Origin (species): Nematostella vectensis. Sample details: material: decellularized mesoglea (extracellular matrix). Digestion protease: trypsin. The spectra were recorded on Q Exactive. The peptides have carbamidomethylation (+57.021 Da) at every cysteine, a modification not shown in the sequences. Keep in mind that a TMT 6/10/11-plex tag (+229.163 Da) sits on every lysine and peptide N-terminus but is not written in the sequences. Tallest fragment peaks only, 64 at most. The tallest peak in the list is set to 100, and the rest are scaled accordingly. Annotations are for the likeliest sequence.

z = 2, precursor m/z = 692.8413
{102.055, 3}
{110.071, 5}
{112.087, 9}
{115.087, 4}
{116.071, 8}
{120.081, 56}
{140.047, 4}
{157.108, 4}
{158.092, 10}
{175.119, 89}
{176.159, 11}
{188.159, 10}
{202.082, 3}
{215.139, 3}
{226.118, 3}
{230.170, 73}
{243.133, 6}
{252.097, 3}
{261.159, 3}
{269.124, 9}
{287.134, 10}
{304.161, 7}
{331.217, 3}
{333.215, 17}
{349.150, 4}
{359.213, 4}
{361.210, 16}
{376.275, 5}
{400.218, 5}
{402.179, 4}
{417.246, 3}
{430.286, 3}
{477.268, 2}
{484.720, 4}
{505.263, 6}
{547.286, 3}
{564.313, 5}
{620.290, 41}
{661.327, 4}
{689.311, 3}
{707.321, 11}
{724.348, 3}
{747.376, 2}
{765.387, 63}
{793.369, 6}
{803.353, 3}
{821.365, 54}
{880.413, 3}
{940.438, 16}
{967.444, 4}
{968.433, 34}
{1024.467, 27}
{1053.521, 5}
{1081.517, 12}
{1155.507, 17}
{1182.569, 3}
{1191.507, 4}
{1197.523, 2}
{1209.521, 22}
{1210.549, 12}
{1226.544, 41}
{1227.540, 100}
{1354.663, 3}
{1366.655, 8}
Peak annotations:
175.12 y1 +R
304.16 y2 +E
417.25 y3 +L
564.31 y4 +F
765.39 y6 +SN
880.41 y7 +D
967.44 y8 +S
1024.47 y9 +G
361.21 b1 +M
505.26 b3 +GS
620.29 b4 +D
707.32 b5 +S
821.37 b6 +N
968.43 b7 +F
1081.52 b8 +L
1210.55 b9 +E
157.11 y1-H2O
158.09 y1-NH3
287.13 y2-NH3
547.29 y4-NH3
661.33 y5-NH3
747.38 y6-H2O
400.22 b2-H2O
689.31 b5-H2O
803.35 b6-H2O
333.22 a1
477.27 a3
793.37 a6
940.44 a7
1053.52 a8
1182.57 a9
202.08 int(SN)
215.14 int(LE-CO)
243.13 int(LE)
261.16 int(FL)
349.15 int(SNF)
102.06 immonium E
112.09 immonium R-NH3
120.08 immonium F
230.17 intact tag
First choice: MGSDSNFLER
Match confidence: 99%
Chemical formula: C55[13C]4H94N15[15N]O20S
Species: Nematostella vectensis